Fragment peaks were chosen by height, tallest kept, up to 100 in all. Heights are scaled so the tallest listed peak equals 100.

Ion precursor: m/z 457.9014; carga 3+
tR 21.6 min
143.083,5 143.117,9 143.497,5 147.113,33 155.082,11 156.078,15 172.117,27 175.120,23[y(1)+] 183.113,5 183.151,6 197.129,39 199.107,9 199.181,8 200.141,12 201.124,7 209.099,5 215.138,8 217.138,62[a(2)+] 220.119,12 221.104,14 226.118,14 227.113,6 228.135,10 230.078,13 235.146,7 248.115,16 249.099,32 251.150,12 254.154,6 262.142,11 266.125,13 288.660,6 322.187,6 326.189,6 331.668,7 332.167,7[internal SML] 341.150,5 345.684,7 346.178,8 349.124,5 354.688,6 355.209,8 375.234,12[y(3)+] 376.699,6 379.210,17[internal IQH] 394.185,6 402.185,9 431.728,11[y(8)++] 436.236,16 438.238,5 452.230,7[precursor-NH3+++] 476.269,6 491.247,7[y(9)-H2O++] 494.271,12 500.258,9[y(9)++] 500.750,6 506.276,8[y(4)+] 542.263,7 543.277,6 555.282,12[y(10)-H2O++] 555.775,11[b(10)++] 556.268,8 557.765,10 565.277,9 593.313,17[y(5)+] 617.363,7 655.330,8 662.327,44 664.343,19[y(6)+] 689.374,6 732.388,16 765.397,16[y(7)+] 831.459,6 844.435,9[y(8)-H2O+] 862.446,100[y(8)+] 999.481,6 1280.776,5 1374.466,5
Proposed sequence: MIQHPTASMLSR (0.99)
Share of listed intensity explained: 35%

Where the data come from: Experimental condition: organism: Plasmodium falciparum; strain: NF54; extract: streptavidin pull-down of biotinylated proteins; method: nanoLC-MS/MS Orbitrap Exploris 480 DDA positive mode. The digesting enzyme was trypsin. Fragmented using HCD.